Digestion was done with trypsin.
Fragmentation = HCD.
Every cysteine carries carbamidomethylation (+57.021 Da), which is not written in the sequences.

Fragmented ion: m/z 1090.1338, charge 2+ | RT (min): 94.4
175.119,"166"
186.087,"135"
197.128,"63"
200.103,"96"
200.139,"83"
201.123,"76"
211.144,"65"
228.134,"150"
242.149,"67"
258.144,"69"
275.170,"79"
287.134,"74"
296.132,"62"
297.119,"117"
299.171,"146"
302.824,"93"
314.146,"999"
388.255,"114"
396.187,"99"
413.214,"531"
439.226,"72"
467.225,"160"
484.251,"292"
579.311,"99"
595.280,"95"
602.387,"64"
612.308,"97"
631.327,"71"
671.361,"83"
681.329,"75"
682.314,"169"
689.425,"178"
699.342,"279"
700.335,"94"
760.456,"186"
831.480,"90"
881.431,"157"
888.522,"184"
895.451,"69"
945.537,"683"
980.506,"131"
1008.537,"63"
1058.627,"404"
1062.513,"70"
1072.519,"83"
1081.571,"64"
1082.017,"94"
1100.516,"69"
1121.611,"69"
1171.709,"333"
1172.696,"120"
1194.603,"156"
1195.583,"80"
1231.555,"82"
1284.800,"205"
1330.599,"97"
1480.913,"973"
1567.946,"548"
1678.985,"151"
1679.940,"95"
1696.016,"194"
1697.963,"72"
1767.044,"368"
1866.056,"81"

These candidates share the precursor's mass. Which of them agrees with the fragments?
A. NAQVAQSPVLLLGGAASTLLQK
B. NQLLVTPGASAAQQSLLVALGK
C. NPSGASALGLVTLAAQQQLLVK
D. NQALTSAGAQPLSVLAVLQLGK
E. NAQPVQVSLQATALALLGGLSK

The peptide is NAQVAQSPVLLLGGAASTLLQK (A). How many b and y ions does each candidate match? 24 for A, 1 for B, 0 for C, 1 for D and 2 for E.

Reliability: 90%
Peaks accounted for:
- 186.087: b2
- 197.128: internal PV
- 200.103: internal AQ
- 200.139: internal QV-CO
- 228.134: internal QV
- 242.149: internal LQ
- 258.144: y2-NH3
- 275.170: y2
- 287.134: internal AQS
- 296.132: b3-H2O
- 297.119: b3-NH3
- 299.171: internal AQV
- 314.146: b3
- 388.255: y3
- 396.187: b4-NH3
- 413.214: b4
- 467.225: b5-NH3
- 484.251: b5
- 595.280: b6-NH3
- 602.387: y5
- 612.308: b6
- 681.329: b7-H2O
- 682.314: b7-NH3
- 689.425: y6
- 699.342: b7
- 760.456: y7
- 831.480: y8
- 888.522: y9
- 895.451: b9
- 945.537: y10
- 1008.537: b10
- 1058.627: y11
- 1121.611: b11
- 1171.709: y12
- 1284.800: y13
- 1480.913: y15
- 1567.946: y16
- 1678.985: y17-NH3
- 1696.016: y17
- 1767.044: y18